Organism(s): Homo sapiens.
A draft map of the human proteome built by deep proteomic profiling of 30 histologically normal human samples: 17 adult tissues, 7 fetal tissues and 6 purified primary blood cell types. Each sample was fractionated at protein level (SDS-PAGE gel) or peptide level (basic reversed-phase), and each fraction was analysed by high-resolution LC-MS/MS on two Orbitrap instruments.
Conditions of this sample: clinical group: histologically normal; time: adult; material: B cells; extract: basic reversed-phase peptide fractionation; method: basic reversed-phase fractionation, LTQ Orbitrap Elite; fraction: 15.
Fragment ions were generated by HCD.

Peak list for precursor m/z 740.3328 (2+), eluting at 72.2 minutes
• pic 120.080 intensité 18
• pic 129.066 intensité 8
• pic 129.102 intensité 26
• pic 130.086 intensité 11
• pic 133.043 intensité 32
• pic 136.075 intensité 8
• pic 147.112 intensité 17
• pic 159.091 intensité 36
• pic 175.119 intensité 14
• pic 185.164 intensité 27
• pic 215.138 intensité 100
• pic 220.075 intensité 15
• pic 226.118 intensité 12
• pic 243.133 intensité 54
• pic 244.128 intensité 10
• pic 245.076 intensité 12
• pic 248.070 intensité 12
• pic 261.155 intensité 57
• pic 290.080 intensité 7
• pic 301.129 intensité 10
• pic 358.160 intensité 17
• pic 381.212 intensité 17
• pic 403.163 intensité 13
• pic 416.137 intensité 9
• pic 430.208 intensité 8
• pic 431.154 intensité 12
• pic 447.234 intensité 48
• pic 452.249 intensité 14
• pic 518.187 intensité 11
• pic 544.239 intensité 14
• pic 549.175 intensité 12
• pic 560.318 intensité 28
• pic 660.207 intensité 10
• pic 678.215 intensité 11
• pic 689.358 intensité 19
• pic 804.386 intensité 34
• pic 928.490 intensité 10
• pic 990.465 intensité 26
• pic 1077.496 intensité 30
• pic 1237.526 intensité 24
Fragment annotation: 147.112 -> y1, 261.155 -> y2, 447.234 -> y3, 560.318 -> y4, 689.358 -> y5, 804.386 -> y6, 990.465 -> y7, 1077.496 -> y8, 1237.526 -> y9, 243.133 -> b2, 403.163 -> b3, 129.102 -> y1-18, 130.086 -> y1-17, 244.128 -> y2-17, 430.208 -> y3-17, 215.138 -> a2, 220.075 -> internal C(cam)S-28, 245.076 -> internal DE, 248.070 -> internal C(cam)S, 290.080 -> internal EC(cam), 301.129 -> internal WN, 358.160 -> internal DEL, 431.154 -> internal WDE, 518.187 -> internal SWDE, 544.239 -> internal WDEL, 549.175 -> internal C(cam)SWD, 133.043 -> immonium C(cam), 159.091 -> immonium W
ID: LEC(cam)SWDELWNK (prob. 99%)
PTMs: carbamidomethylation on C3
Calculated monoisotopic mass: 1478.6500 Da
Bonds covered: 9 of 10
Protein: Gamma-tubulin complex component 3 (TUBGCP3, Q96CW5)
Protein's organism: Homo sapiens
Residues the ladder does not order: L1-E2